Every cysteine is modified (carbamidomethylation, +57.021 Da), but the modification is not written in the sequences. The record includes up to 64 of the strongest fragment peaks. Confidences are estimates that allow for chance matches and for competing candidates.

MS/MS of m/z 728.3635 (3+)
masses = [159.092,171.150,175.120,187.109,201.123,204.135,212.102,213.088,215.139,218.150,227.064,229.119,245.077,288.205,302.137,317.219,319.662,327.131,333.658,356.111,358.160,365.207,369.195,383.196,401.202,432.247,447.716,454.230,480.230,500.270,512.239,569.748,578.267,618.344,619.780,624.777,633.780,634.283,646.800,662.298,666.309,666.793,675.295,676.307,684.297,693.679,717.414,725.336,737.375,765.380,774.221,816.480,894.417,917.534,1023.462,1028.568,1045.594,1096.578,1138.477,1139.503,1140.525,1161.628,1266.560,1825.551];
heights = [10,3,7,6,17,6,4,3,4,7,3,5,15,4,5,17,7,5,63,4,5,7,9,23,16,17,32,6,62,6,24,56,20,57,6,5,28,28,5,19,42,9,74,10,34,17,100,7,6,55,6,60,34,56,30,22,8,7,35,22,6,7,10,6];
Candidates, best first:
* RAHDWVEEDQTVVSVDVAK (prob. 0.99)
Calculated monoisotopic mass: 2182.0655 Da
Precursor error: +1.5 ppm
Share of listed intensity explained: 83%
Bonds covered: 14 of 18
Protein match: Protein NOXP20 (FAM114A1, Q8IWE2)
Species: Homo sapiens
Order not fixed by the main ion series: R1-H3, S14-V15, A18-K19
Peak annotations:
mz,ion
717.41,y7
675.30,b11-H2O^2
333.66,b5^2
480.23,b4
816.48,y8
618.34,y6
569.75,b9^2
917.53,y9
765.38,b6
666.31,b5
1138.48,b9
684.30,b11^2
894.42,b7
447.72,b7^2
1023.46,b8
634.28,b10^2 iso1
633.78,b10^2
512.24,b8^2
383.20,b6^2
1028.57,y10-NH3
317.22,y3
432.25,y4
201.12,y2-NH3
401.20,int. VSVD
245.08,int. ED
159.09,immonium W
1266.56,b10
1045.59,y10
725.34,b12-NH3^2
365.21,b3
218.15,y2
187.11,int. VS
358.16,int. VEE
302.14,int. SVD
624.78,b10-H2O^2
229.12,int. VE

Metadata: Derived from Homo sapiens. Sample details: run type: fraction series; strain: MHCC97H; material: cells; health: hepatocellular carcinoma; method: Q Exactive, data-dependent LC-MS/MS; fraction: fraction 21. How were the ions fragmented? By HCD.